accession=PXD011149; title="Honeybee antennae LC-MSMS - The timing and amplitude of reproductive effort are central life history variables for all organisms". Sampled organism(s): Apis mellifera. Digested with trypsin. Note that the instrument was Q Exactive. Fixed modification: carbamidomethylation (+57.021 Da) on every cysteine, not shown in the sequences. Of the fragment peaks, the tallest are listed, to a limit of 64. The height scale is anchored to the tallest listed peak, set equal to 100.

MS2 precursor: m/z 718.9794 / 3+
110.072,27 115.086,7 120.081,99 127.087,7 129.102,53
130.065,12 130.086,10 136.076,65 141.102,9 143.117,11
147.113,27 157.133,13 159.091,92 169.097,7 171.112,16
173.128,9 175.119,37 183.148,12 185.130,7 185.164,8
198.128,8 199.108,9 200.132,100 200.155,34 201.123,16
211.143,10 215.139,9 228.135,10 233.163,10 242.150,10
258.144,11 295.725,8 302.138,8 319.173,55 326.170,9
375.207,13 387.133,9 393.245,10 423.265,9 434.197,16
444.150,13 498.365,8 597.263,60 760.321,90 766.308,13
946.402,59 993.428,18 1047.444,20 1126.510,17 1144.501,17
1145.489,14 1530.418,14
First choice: ISGPCEGYFPTWYYDSGR (prob. 99%)
Elemental formula: C99H131N23O30S; Precursor mass error: +0.5 ppm; Share of listed intensity explained: 56%; Protein: Papilin isoform X2 (LOC413021, A0A7M7GU10); Protein positions: 1686-1703; Protein's organism: Apis mellifera; Measured neutral mass: 2153.916 Da
Fragment assignments: 120.081 immonium F, 136.076 immonium Y, 159.091 immonium W, 171.112 int PT-CO, 173.128 a2, 175.119 y1, 199.108 int PT, 201.123 b2, 258.144 b3, 319.173 y3, 387.133 int PCE, 434.197 y4, 444.150 int GPCE, 597.263 y5, 760.321 y6, 946.402 y7, 1047.444 y8, 1144.501 y9